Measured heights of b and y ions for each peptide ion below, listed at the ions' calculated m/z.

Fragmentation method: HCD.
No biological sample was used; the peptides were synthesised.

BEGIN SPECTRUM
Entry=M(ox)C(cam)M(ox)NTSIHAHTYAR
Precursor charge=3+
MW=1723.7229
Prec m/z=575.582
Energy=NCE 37
Masse 175.119 Int. 25 = y1
Masse 246.156 Int. 7 = y2
Masse 308.073 Int. 19 = b2
Masse 324.167 Int. 12 = y5++
Masse 359.685 Int. 8 = y6++
Masse 409.219 Int. 17 = y3
Masse 428.215 Int. 67 = y7++
Masse 455.109 Int. 3 = b3
Masse 484.757 Int. 16 = y8++
Masse 510.267 Int. 59 = y4
Masse 528.273 Int. 21 = y9++
Masse 578.797 Int. 21 = y10++
Masse 635.818 Int. 29 = y11++
Masse 647.326 Int. 94 = y5
Masse 709.336 Int. 13 = y12++
Masse 718.363 Int. 100 = y6
Masse 855.422 Int. 74 = y7
Masse 968.506 Int. 11 = y8
Masse 1055.538 Int. 14 = y9
Masse 1156.586 Int. 3 = y10
Masse 1270.629 Int. 4 = y11
END SPECTRUM

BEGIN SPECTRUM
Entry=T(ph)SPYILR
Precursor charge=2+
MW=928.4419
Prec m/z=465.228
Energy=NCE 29
Masse 175.119 Int. 11 = y1
Masse 282.679 Int. 2 = y4++
Masse 288.203 Int. 11 = y2
Masse 331.205 Int. 100 = y5++
Masse 374.721 Int. 10 = y6++
Masse 401.287 Int. 22 = y3
Masse 564.350 Int. 92 = y4
Masse 661.403 Int. 81 = y5
Masse 748.435 Int. 58 = y6
END SPECTRUM

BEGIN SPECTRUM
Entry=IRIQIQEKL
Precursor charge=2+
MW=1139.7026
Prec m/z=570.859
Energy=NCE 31
Masse 132.102 Int. 7 = y1
Masse 256.171 Int. 3 = b4++
Masse 260.197 Int. 35 = y2
Masse 270.192 Int. 9 = b2
Masse 312.713 Int. 4 = b5++
Masse 376.742 Int. 5 = b6++
Masse 389.239 Int. 11 = y3
Masse 441.264 Int. 7 = b7++
Masse 505.311 Int. 13 = b8++
Masse 511.335 Int. 24 = b4
Masse 514.317 Int. 56 = y8++
Masse 517.298 Int. 6 = y4
Masse 624.419 Int. 37 = b5
Masse 752.478 Int. 65 = b6
Masse 881.520 Int. 100 = b7
Masse 1009.615 Int. 7 = b8
END SPECTRUM

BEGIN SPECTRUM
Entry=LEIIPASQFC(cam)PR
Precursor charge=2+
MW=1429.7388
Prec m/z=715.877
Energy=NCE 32
Masse 175.119 Int. 2 = y1
Masse 243.134 Int. 75 = b2
Masse 272.172 Int. 3 = y2
Masse 356.218 Int. 38 = b3
Masse 432.202 Int. 2 = y3
Masse 469.302 Int. 2 = b4
Masse 481.729 Int. 16 = y8++
Masse 538.271 Int. 2 = y9++
Masse 579.271 Int. 3 = y4
Masse 707.329 Int. 2 = y5
Masse 794.361 Int. 7 = y6
Masse 865.398 Int. 6 = y7
Masse 962.451 Int. 100 = y8
Masse 1075.535 Int. 7 = y9
Masse 1188.619 Int. 6 = y10
END SPECTRUM

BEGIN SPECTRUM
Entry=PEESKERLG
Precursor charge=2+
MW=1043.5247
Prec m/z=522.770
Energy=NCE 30
Masse 227.103 Int. 67 = b2
Masse 345.224 Int. 13 = y3
Masse 356.145 Int. 28 = b3
Masse 409.722 Int. 13 = y7++
Masse 428.712 Int. 18 = b7++
Masse 474.243 Int. 45 = y8++
Masse 485.254 Int. 27 = b8++
Masse 602.362 Int. 15 = y5
Masse 689.394 Int. 61 = y6
Masse 818.437 Int. 100 = y7
Masse 947.479 Int. 52 = y8
END SPECTRUM

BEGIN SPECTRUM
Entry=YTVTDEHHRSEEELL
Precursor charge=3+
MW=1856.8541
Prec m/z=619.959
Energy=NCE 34
Masse 132.102 Int. 100 = y1
Masse 245.186 Int. 35 = y2
Masse 265.118 Int. 71 = b2
Masse 364.187 Int. 2 = b3
Masse 374.229 Int. 1 = y3
Masse 465.234 Int. 4 = b4
Masse 570.265 Int. 7 = b9++
Masse 575.286 Int. 5 = y9++
Masse 580.261 Int. 4 = b5
Masse 613.781 Int. 5 = b10++
Masse 639.807 Int. 7 = y10++
Masse 678.302 Int. 17 = b11++
Masse 697.321 Int. 6 = y11++
Masse 742.824 Int. 44 = b12++
Masse 747.845 Int. 25 = y12++
Masse 797.379 Int. 35 = y13++
Masse 807.345 Int. 83 = b13++
Masse 846.363 Int. 6 = b7
Masse 847.903 Int. 20 = y14++
Masse 863.887 Int. 7 = b14++
Masse 875.447 Int. 19 = y7
Masse 983.422 Int. 3 = b8
Masse 1012.506 Int. 28 = y8
Masse 1139.523 Int. 2 = b9
Masse 1278.607 Int. 3 = y10
Masse 1393.634 Int. 4 = y11
Masse 1494.682 Int. 5 = y12
Masse 1613.683 Int. 2 = b13
END SPECTRUM

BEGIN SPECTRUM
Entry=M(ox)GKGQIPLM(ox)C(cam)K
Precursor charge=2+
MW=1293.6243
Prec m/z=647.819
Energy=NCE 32
Masse 147.113 Int. 7 = y1
Masse 205.064 Int. 7 = b2
Masse 307.143 Int. 32 = y2
Masse 333.159 Int. 12 = b3
Masse 364.692 Int. 4 = b7++
Masse 390.181 Int. 16 = b4
Masse 421.234 Int. 2 = b8++
Masse 454.179 Int. 17 = y3
Masse 518.239 Int. 15 = b5
Masse 545.791 Int. 12 = y9++
Masse 574.302 Int. 6 = y10++
Masse 631.323 Int. 38 = b6
Masse 664.316 Int. 100 = y5
Masse 728.376 Int. 2 = b7
Masse 777.400 Int. 13 = y6
Masse 841.460 Int. 9 = b8
Masse 905.458 Int. 3 = y7
Masse 962.480 Int. 26 = y8
Masse 988.495 Int. 3 = b9
Masse 1090.575 Int. 1 = y9
Masse 1147.596 Int. 2 = y10
END SPECTRUM

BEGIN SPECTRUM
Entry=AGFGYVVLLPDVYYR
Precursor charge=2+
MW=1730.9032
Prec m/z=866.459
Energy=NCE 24
Masse 175.119 Int. 1 = y1
Masse 276.134 Int. 1 = b3
Masse 333.156 Int. 6 = b4
Masse 338.182 Int. 2 = y2
Masse 496.219 Int. 21 = b5
Masse 501.246 Int. 4 = y3
Masse 595.287 Int. 35 = b6
Masse 600.314 Int. 4 = y4
Masse 694.356 Int. 26 = b7
Masse 715.341 Int. 1 = y5
Masse 802.430 Int. 1 = y13++
Masse 807.440 Int. 31 = b8
Masse 812.394 Int. 100 = y6
Masse 920.524 Int. 30 = b9
Masse 925.478 Int. 52 = y7
Masse 1038.562 Int. 51 = y8
Masse 1137.630 Int. 48 = y9
Masse 1236.699 Int. 22 = y10
Masse 1399.762 Int. 3 = y11
Masse 1456.783 Int. 2 = y12
END SPECTRUM

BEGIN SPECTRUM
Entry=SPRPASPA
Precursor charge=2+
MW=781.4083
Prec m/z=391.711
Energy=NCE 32
Masse 185.092 Int. 4 = b2
Masse 187.108 Int. 100 = y2
Masse 255.145 Int. 2 = b5++
Masse 274.140 Int. 4 = y3
Masse 298.661 Int. 3 = b6++
Masse 341.193 Int. 14 = b3
Masse 347.188 Int. 1 = b7++
Masse 509.283 Int. 20 = b5
Masse 596.315 Int. 91 = b6
Masse 598.331 Int. 3 = y6
Masse 695.383 Int. 2 = y7
END SPECTRUM

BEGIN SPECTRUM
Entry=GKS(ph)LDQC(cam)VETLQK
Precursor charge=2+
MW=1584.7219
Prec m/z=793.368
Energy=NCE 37
Masse 147.113 Int. 25 = y1
Masse 186.124 Int. 100 = b2
Masse 275.171 Int. 29 = y2
Masse 353.122 Int. 3 = b3
Masse 388.255 Int. 23 = y3
Masse 489.303 Int. 41 = y4
Masse 581.233 Int. 6 = b5
Masse 618.346 Int. 30 = y5
Masse 717.414 Int. 16 = y6
Masse 869.322 Int. 3 = b7
Masse 877.445 Int. 21 = y7
Masse 968.391 Int. 2 = b8
Masse 1005.503 Int. 14 = y8
Masse 1097.433 Int. 2 = b9
Masse 1120.530 Int. 20 = y9
Masse 1198.481 Int. 1 = b10
Masse 1233.614 Int. 11 = y10
Masse 1400.613 Int. 1 = y11
END SPECTRUM